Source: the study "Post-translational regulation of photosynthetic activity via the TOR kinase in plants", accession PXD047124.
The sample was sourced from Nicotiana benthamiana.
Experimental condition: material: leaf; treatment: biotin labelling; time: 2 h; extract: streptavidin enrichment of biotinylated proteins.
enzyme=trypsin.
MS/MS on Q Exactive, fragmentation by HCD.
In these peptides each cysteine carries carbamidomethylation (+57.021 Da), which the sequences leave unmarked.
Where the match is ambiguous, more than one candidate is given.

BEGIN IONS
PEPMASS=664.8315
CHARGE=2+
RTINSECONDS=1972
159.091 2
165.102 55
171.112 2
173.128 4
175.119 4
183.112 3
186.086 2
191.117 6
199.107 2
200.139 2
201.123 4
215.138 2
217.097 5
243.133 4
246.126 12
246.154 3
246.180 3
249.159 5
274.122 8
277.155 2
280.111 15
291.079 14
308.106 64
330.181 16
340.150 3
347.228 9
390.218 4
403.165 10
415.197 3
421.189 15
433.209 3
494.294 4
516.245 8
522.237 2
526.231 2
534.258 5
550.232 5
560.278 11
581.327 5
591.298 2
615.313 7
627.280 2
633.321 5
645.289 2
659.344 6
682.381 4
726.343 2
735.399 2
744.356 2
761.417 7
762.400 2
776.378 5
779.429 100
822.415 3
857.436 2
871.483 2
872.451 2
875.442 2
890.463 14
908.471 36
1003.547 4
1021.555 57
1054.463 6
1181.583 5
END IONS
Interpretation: FCLEPTSFTVK
Probability correct: 99%
Other possibilities: n/a
Modifications: only the fixed ones; Elemental formula: C61H93N13O18S; Calculated mass: 1327.6482 Da; Intensity explained: 69%; Cleavages seen: 9 of 10; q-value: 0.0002; Measured neutral mass: 1327.648 Da; Order taken from the database: V10-K11
Annotated peaks:
- internal-PT-CO, 171.11
- internal-TV-CO, 173.13
- internal-TV-H2O, 183.11
- internal-PT, 199.11
- internal-TV, 201.12
- internal-LE-CO, 215.14
- internal-LE, 243.13
- internal-CL-CO, 246.13
- y2, 246.18
- internal-CL, 274.12
- a2, 280.11
- b2, 308.11
- y3, 347.23
- y7++, 390.22
- internal-CLE, 403.17
- b3, 421.19
- internal-PTSF, 433.21
- y4, 494.29
- a4, 522.24
- internal-PTSFT, 534.26
- b4, 550.23
- y5, 581.33
- y10++, 591.30
- internal-PTSFTV, 633.32
- y6, 682.38
- y7-H2O, 761.42
- y7-NH3, 762.40
- y7, 779.43
- y8-H2O, 890.46
- y8, 908.47
- y9-H2O, 1003.55
- y9, 1021.56
- y10, 1181.58